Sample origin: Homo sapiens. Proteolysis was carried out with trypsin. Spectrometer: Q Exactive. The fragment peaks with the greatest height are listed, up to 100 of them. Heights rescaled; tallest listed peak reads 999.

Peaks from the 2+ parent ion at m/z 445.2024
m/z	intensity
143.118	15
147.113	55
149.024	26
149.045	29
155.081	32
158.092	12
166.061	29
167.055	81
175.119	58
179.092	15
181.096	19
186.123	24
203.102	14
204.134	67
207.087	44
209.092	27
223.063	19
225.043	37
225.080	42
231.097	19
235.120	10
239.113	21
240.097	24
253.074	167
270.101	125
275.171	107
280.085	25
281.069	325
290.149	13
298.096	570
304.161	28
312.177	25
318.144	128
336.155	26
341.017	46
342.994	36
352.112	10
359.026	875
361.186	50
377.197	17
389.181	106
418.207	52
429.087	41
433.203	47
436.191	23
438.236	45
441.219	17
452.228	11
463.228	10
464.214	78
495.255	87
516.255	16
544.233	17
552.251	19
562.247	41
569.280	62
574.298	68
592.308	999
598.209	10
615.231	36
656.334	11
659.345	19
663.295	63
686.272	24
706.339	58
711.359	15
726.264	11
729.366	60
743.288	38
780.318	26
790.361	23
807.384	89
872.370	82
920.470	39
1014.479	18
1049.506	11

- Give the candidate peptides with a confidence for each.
  C[+57.0215]HPGYAGK
Estimated probability: 99%

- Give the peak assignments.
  {"y1": 147.113, "y2-H2O": 186.123, "y2": 204.134, "a2": 270.101, "y3": 275.171, "b2-H2O": 280.085, "b2": 298.096, "internal PGY": 318.144, "internal PGYA": 389.181, "y4": 438.236, "y5": 495.255, "y6": 592.308, "b5": 615.231, "b6": 686.272, "y7": 729.366, "b7": 743.288}

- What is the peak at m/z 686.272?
  m/z 686.272 is identified as b6, representing the first 6 residues (CHPGYA), charge 1+.

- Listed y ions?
  y1, y2, y3, y4, y5, y6 and y7.